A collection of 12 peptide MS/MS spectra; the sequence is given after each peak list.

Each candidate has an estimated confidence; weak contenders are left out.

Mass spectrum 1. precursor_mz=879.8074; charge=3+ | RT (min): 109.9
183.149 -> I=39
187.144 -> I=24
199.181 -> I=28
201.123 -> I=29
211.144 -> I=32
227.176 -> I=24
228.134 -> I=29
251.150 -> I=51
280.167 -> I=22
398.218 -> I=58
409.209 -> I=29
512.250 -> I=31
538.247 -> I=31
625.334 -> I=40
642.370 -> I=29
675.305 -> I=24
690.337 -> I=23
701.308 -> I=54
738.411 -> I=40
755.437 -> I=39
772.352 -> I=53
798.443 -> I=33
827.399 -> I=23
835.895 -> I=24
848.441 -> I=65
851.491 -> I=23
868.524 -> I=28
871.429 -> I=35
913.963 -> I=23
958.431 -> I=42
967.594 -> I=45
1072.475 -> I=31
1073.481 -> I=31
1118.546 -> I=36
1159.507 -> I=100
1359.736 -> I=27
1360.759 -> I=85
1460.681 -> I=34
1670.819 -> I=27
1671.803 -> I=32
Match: INGPFLIIVPLSTLSNWAYEFDK (99%)
Matched peaks: internal PL-CO at 183.15, internal LI-CO at 199.18, internal LS at 201.12, internal PL at 211.14, internal LI at 227.18, b2 at 228.13, y3 at 409.21, b5-NH3 at 512.25, y4 at 538.25, b6-NH3 at 625.33, b6 at 642.37, y5 at 701.31, b7-NH3 at 738.41, b7 at 755.44, y6 at 772.35, y14-NH3^2 at 827.40, y14^2 at 835.90, b8-NH3 at 851.49, b8 at 868.52, y7 at 958.43, b9 at 967.59, y8 at 1072.48, y8+i at 1073.48, y9 at 1159.51, y12 at 1460.68, y14 at 1670.82

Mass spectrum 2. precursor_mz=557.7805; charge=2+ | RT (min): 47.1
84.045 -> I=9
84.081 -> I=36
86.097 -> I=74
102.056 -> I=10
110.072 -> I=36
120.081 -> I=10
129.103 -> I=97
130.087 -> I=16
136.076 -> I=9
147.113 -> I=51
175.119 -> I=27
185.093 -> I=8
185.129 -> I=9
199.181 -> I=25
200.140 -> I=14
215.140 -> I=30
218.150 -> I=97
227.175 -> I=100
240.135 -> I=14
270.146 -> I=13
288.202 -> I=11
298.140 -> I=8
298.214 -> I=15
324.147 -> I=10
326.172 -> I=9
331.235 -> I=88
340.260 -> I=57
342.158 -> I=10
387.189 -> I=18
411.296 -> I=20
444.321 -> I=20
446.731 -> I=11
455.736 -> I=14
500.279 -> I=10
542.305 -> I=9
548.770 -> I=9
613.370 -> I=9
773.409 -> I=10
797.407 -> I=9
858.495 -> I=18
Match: GFHTDPEALK (85%)
Matched peaks: imm(E-H2O) at 84.05, imm(K-NH3) at 84.08, imm(L/I) at 86.10, imm(E) at 102.06, imm(H) at 110.07, imm(F) at 120.08, y1-H2O at 129.10, y1-NH3 at 130.09, y1 at 147.11, internal PEA at 298.14, b3-H2O at 324.15, y3 at 331.24, b3 at 342.16, y8-H2O^2 at 446.73, y8^2 at 455.74, y7 at 773.41

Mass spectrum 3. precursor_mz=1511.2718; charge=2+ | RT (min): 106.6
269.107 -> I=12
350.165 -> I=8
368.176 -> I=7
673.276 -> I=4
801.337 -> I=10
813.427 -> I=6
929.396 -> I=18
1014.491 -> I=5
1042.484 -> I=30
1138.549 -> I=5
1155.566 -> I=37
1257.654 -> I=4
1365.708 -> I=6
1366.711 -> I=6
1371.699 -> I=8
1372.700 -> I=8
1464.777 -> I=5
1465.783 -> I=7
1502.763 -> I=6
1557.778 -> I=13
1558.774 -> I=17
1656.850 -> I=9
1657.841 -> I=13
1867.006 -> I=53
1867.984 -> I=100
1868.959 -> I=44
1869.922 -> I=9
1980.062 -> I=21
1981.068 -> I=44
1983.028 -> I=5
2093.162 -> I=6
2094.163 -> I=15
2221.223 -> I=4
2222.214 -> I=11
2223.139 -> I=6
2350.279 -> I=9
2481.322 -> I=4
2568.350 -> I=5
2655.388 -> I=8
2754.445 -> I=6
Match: HMVSSMQQILPIVWNTLTESAAFYVR (90%)
Matched peaks: b2 at 269.11, b3-H2O at 350.17, b3 at 368.18, b6 at 673.28, b7 at 801.34, y7 at 813.43, b8 at 929.40, a9 at 1014.49, b9 at 1042.48, b10-NH3 at 1138.55, b10 at 1155.57, y11 at 1257.65, b12 at 1365.71, b12+i at 1366.71, y12 at 1371.70, y12+i at 1372.70, b13 at 1464.78, b13+i at 1465.78, prec-NH3^2 at 1502.76, y13 at 1557.78, y13+i at 1558.77, y14 at 1656.85, y14+i at 1657.84, y16 at 1867.01, y17 at 1980.06, y17+i at 1981.07, y18 at 2093.16, y19 at 2221.22

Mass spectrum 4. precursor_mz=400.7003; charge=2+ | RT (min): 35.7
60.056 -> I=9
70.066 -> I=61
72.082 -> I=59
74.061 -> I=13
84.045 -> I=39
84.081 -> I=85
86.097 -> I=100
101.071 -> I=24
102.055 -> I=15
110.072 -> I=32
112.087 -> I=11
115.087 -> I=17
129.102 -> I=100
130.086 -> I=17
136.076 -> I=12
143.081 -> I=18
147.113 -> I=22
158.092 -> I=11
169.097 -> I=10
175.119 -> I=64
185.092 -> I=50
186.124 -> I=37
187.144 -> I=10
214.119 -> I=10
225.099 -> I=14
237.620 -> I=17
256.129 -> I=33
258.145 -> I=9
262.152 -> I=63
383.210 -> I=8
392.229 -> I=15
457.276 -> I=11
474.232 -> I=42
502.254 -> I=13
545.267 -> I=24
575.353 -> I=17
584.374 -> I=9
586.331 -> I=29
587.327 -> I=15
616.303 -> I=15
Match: [Acetyl]-AAAAPDSR (99%)
Matched peaks: imm(P) at 70.07, imm(R-NH3) at 112.09, y1-NH3 at 158.09, y1 at 175.12, b2 at 185.09, internal AAA at 214.12, y4^2 at 237.62, b3 at 256.13, y2 at 262.15, y4 at 474.23, y5 at 545.27, y6 at 616.30

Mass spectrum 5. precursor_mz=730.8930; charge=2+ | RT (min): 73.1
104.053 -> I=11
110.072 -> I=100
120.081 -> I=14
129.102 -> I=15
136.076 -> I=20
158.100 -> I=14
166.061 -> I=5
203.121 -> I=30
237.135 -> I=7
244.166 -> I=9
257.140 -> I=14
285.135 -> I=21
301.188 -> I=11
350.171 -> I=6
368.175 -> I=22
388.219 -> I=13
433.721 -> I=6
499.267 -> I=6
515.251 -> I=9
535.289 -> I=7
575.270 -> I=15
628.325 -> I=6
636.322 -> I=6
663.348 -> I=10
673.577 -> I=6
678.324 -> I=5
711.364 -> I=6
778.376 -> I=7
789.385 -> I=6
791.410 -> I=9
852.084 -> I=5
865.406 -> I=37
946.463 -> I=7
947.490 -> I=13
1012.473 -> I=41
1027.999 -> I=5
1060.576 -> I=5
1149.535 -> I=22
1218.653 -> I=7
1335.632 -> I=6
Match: IEGTLGVLYDQPR (90%)
Matched peaks: imm(Y) at 136.08, y4 at 515.25, y5 at 678.32, y6 at 791.41, y8 at 947.49, y9 at 1060.58, y11 at 1218.65

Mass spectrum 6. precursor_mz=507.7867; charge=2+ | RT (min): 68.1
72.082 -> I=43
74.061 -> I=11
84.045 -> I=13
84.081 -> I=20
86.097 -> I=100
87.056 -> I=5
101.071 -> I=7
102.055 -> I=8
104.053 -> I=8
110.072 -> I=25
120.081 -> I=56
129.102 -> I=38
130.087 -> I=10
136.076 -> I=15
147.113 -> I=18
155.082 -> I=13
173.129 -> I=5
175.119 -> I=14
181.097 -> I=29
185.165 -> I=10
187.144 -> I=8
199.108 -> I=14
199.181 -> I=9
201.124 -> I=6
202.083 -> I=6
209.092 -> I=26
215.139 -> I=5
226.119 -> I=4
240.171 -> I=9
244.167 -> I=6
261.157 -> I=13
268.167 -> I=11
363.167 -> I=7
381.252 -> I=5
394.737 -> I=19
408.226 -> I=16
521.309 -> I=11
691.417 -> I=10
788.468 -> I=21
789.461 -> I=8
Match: EPPGLIFNK (99%)
Matched peaks: imm(E-H2O) at 84.05, imm(K-NH3) at 84.08, imm(L/I) at 86.10, imm(N) at 87.06, a1 at 102.06, imm(F) at 120.08, y1-H2O at 129.10, y1-NH3 at 130.09, y1 at 147.11, internal PG at 155.08, a2 at 199.11, b2-H2O at 209.09, y2 at 261.16, internal PGL at 268.17, b4-H2O at 363.17, internal PGLI at 381.25, y7^2 at 394.74, y3 at 408.23, y4 at 521.31, y6 at 691.42, y7 at 788.47

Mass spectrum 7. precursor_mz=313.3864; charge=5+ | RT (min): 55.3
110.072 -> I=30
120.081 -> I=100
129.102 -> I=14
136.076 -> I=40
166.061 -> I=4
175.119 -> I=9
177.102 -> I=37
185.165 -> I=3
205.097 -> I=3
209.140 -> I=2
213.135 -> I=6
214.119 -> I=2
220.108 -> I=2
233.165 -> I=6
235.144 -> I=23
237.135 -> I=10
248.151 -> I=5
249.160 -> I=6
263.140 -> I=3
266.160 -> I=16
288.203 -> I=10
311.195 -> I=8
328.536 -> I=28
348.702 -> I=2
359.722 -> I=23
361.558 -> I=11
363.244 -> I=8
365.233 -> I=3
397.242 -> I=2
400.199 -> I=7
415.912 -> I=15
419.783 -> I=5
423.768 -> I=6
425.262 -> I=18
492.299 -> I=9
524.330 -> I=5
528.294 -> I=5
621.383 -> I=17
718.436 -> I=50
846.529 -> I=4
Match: GFIYVHKPPVHIR (99%)
Matched peaks: imm(H) at 110.07, imm(F) at 120.08, imm(Y) at 136.08, y1 at 175.12, a2 at 177.10, b2 at 205.10, internal VH-CO at 209.14, y3^2 at 213.14, internal YV-CO at 235.14, internal VH at 237.14, internal YV at 263.14, internal HK at 266.16, y2 at 288.20, y5^2 at 311.20, y8^3 at 328.54, y6^2 at 359.72, y9^3 at 361.56, internal VHK at 365.23, internal YVH at 400.20, y10^3 at 415.91, y7^2 at 423.77, y3 at 425.26, y8^2 at 492.30, y4 at 524.33, internal YVHK at 528.29, y5 at 621.38, y6 at 718.44, y7 at 846.53

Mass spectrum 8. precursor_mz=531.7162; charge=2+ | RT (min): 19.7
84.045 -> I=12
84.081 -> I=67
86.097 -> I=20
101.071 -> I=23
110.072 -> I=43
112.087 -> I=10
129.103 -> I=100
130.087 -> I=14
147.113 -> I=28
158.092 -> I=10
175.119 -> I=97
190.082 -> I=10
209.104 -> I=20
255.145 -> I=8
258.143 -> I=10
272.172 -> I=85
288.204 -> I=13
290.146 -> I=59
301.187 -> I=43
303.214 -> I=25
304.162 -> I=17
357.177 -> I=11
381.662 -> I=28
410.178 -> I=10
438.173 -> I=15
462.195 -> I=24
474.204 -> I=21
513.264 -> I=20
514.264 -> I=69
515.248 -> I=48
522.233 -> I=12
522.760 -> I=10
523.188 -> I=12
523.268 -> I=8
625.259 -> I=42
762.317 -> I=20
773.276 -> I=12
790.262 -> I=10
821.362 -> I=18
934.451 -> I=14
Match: DGQHYGDDR (99%)
Matched peaks: imm(Q-NH3) at 84.05, imm(Q) at 101.07, imm(H) at 110.07, imm(R-NH3) at 112.09, y1-NH3 at 158.09, y1 at 175.12, y2 at 290.15, y6^2 at 381.66, a4 at 410.18, b4 at 438.17, y4 at 462.20, y8^2 at 474.20, y5 at 625.26, y6 at 762.32

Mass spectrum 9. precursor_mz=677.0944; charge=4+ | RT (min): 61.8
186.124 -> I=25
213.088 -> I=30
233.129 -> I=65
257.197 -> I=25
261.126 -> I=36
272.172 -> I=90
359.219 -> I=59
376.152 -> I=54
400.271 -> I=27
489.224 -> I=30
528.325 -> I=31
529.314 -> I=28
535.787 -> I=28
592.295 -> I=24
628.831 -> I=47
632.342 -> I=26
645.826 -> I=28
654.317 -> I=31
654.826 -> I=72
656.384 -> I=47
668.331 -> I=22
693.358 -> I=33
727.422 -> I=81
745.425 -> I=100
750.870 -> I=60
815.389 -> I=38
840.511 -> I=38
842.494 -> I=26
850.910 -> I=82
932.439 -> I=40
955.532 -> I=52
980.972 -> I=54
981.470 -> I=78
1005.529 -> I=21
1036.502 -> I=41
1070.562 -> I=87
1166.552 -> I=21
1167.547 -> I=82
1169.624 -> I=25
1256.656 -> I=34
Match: KKPDYLPYAEDESVDDLAQQKPR (99%)
Matched peaks: internal PD at 213.09, internal PY-CO at 233.13, b2 at 257.20, internal PY at 261.13, y2 at 272.17, internal PDY at 376.15, y3 at 400.27, y4 at 528.33, y9^2 at 535.79, y11^2 at 628.83, b5 at 632.34, y17^3 at 654.32, y5 at 656.38, y12^2 at 693.36, y6 at 727.42, b6 at 745.43, y13^2 at 750.87, y14^2 at 815.39, y7 at 840.51, b7 at 842.49, y15^2 at 850.91, y16^2 at 932.44, y8 at 955.53, y17^2 at 980.97, b17-NH3^2 at 981.47, b8 at 1005.53, y9 at 1070.56, y20-H2O^2 at 1167.55, y10 at 1169.62, y11 at 1256.66

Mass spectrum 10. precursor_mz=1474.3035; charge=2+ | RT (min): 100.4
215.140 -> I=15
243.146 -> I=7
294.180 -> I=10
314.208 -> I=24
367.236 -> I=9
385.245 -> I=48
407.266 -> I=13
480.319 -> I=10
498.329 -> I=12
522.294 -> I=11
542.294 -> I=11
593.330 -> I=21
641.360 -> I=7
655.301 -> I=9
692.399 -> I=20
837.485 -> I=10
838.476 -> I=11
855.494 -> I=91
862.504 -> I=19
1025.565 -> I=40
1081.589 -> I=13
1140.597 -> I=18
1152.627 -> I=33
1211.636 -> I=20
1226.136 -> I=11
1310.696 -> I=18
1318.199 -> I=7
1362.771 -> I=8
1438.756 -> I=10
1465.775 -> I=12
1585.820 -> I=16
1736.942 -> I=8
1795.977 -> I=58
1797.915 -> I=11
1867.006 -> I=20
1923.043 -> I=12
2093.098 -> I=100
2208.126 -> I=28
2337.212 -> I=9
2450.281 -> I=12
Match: TIVAINKDPEAPIFQVADYGIVADLFK (99%)
Matched peaks: b2 at 215.14, internal NK at 243.15, y2 at 294.18, b3 at 314.21, b4-H2O at 367.24, b4 at 385.25, y3 at 407.27, b5-H2O at 480.32, b5 at 498.33, y4 at 522.29, y5 at 593.33, y6 at 692.40, b8-H2O at 837.49, b8-NH3 at 838.48, b8 at 855.49, y8 at 862.50, y9 at 1025.57, b10 at 1081.59, y10 at 1140.60, b11 at 1152.63, y11 at 1211.64, y12 at 1310.70, b13 at 1362.77, y13 at 1438.76, prec-NH3^2 at 1465.78, y14 at 1585.82, b16 at 1736.94, y16 at 1795.98, y17 at 1867.01, b18 at 1923.04, y19 at 2093.10, y20 at 2208.13, y22 at 2450.28

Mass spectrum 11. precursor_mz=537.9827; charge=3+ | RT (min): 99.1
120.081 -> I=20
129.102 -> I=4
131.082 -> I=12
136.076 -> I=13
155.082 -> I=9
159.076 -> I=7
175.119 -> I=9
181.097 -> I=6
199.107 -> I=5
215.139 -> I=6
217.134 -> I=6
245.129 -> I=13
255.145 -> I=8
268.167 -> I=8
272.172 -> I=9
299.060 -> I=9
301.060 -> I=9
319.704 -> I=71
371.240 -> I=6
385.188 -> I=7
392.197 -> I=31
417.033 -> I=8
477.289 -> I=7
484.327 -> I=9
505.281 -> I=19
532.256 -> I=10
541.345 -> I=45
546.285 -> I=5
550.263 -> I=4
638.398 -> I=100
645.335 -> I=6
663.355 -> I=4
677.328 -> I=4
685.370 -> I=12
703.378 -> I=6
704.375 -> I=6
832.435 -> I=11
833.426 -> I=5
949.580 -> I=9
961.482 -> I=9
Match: SAPFFIPTIPGLVPR (99%)
Matched peaks: imm(F) at 120.08, a2 at 131.08, internal PG at 155.08, b2 at 159.08, y1 at 175.12, internal PT-H2O at 181.10, internal PT at 199.11, internal TI at 215.14, internal PF-CO at 217.13, internal PF at 245.13, y2-NH3 at 255.15, internal IPG at 268.17, y2 at 272.17, y6^2 at 319.70, y3 at 371.24, b4-H2O at 385.19, internal PFF at 392.20, y4 at 484.33, internal PFFI at 505.28, b5-H2O at 532.26, y5 at 541.35, b5 at 550.26, y6 at 638.40, b6-H2O at 645.34, b6 at 663.36, internal PFFIPT at 703.38, y9 at 949.58

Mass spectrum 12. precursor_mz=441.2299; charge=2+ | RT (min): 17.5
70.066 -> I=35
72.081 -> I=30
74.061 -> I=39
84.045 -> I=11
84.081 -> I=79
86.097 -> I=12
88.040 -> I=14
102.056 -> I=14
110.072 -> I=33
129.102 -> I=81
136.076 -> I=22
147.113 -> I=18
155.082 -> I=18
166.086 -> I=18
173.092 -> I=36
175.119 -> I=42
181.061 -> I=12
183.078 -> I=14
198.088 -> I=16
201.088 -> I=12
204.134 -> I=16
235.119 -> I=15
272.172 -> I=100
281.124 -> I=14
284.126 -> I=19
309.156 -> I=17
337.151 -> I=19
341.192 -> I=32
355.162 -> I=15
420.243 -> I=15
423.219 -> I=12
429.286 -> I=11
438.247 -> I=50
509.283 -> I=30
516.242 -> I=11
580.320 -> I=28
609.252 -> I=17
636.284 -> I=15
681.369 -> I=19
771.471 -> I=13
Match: EATAAPHGK (99%)
Matched peaks: imm(P) at 70.07, imm(T) at 74.06, imm(E-H2O) at 84.05, imm(K-NH3) at 84.08, a1 at 102.06, imm(H) at 110.07, y1-H2O at 129.10, y1 at 147.11, a2 at 173.09, b2-H2O at 183.08, b2 at 201.09, y2 at 204.13, b3-H2O at 284.13, y3 at 341.19, b4-H2O at 355.16, y4 at 438.25, y5 at 509.28, y6 at 580.32, y7 at 681.37

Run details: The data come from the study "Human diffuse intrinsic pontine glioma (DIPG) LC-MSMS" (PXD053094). The sample derives from Homo sapiens. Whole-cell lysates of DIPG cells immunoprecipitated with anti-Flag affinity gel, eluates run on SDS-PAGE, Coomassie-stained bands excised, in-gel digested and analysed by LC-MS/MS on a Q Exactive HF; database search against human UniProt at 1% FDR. The sample: material: anti-Flag immunoprecipitate from whole-cell lysate; extract: Flag affinity pull-down, SDS-PAGE gel bands. enzyme=trypsin. Note that the data were acquired on Q Exactive HF with HCD fragmentation.